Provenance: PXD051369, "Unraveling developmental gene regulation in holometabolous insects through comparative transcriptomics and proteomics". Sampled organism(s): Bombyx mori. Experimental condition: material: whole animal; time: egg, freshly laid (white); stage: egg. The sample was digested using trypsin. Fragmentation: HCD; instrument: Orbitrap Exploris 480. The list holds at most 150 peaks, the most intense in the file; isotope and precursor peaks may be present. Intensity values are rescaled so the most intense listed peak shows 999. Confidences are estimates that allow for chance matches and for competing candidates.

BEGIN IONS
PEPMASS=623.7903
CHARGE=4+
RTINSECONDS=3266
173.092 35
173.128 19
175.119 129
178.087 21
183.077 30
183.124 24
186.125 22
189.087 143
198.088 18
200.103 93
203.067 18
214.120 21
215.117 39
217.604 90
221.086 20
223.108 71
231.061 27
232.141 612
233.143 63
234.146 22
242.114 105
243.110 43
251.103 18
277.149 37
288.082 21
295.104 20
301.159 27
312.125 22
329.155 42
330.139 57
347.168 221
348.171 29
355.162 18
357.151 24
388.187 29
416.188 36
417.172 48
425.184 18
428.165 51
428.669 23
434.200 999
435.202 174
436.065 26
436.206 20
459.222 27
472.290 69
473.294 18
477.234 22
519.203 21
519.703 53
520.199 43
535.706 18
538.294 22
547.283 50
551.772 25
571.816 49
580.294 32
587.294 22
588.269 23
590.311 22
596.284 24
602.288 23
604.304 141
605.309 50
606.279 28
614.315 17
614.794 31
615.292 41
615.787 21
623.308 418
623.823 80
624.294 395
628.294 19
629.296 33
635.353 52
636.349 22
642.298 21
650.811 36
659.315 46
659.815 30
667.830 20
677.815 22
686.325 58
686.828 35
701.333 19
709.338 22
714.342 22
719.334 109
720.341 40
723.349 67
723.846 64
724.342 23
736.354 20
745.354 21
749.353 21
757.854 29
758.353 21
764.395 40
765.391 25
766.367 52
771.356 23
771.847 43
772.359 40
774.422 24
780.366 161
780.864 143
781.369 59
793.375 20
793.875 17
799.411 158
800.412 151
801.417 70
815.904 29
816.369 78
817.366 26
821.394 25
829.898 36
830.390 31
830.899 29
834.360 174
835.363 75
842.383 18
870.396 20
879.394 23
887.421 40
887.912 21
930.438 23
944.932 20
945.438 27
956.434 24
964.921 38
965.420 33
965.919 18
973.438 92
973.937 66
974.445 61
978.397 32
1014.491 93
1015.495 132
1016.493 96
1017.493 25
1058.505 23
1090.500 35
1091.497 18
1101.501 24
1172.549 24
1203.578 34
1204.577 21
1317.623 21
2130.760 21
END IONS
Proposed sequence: STAQAELDHHLNQNVDDGISN[Deamidated]GR, probability 0.99
PTMs: deamidation on N21 | Explained intensity: 59% | Backbone bonds with an ion: 18 of 22 | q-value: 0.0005 | Observed mass: 2491.132 Da | Order taken from the database: S1-T2, A3-Q4, L7-D8
Fragment annotation: 173.09 int(TA), 175.12 y1+, 186.13 int(NV-CO), 189.09 b2+, 200.10 int(AQ), 203.07 int(SN[Deamidated]), 214.12 int(NV), 215.12 y2-NH3+, 217.60 y4++, 231.06 int(DD), 232.14 y2+, 233.14 y2+ isotope, 234.15 y2+ 2nd isotope, 242.11 b3-H2O+, 243.11 int(NQ), 288.08 int(DDG), 329.16 y3-H2O+, 330.14 y3-NH3+, 347.17 y3+, 348.17 y3+ isotope, 357.15 int(NQN), 388.19 b4+, 416.19 y4-H2O+, 417.17 y4-NH3+, 434.20 y4+, 435.20 y4+ isotope, 436.21 y4+ 2nd isotope, 459.22 b5+, 547.28 y5+, 588.27 b6+, 602.29 b11++, 604.30 y6+, 605.31 y6+ isotope, 659.32 b12++, 659.82 b12++ isotope, 714.34 b13-H2O++, 719.33 y7+, 720.34 y7+ isotope, 723.35 b13++, 723.85 b13++ isotope, 724.34 b13++ 2nd isotope, 771.36 b14-H2O++, 771.85 b14-NH3++, 780.37 b14++, 780.86 b14++ isotope, 781.37 b14++ 2nd isotope, 816.37 b8+, 817.37 b8+ isotope, 821.39 b15-NH3++, 829.90 b15++, 834.36 y8+, 835.36 y8+ isotope, 887.42 b16++, 944.93 b17++, 945.44 b17++ isotope, 964.92 b18-NH3++, 965.42 b18-NH3++ isotope, 965.92 b18-NH3++ 2nd isotope, 973.44 b18++, 973.94 b18++ isotope, 974.45 b18++ 2nd isotope, 1090.50 b10+, 1091.50 b10+ isotope, 1203.58 b11+, 1204.58 b11+ isotope, 1317.62 b12+